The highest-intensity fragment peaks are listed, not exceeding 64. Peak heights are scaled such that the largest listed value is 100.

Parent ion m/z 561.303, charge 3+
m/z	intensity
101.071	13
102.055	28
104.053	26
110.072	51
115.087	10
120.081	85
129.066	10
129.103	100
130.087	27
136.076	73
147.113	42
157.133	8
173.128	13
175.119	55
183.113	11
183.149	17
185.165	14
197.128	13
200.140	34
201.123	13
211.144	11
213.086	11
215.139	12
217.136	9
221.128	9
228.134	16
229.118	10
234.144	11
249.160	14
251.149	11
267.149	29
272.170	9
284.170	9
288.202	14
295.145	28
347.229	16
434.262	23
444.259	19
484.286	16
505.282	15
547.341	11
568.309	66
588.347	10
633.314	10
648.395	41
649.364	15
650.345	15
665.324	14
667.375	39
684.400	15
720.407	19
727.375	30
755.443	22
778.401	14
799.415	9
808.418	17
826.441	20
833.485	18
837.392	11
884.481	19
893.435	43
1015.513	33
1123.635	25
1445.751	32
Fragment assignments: 147.113 [y1+] | 234.144 [y2+] | 347.229 [y3+] | 484.286 [y4+] | 684.400 [y6+] | 755.443 [y7+] | 884.481 [y8+] | 1015.513 [y9+] | 568.309 [b5+] | 667.375 [b6+] | 129.103 [y1-H2O+] | 130.087 [y1-NH3+] | 649.364 [b6-H2O+] | 650.345 [b6-NH3+] | 102.055 [immonium E] | 104.053 [immonium M] | 110.072 [immonium H]
Possible sequences: {"KPDNIVMEASIHLSK": "confident"}
Elemental formula: C73H124N20O23S
Calculated monoisotopic mass: 1680.8869 Da
Protein: 60S ribosomal subunit protein L31, putative (Tb09.211.3270, Q38DH8)
Observed mass: 1680.887 Da

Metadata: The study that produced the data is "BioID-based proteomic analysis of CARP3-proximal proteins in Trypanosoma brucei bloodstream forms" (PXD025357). The sample analysed here came from Trypanosoma brucei. Enzyme: trypsin. These spectra were measured on Q Exactive. The peak lists were processed by MaxQuant, which moves fragments of known charge to their 1+ m/z.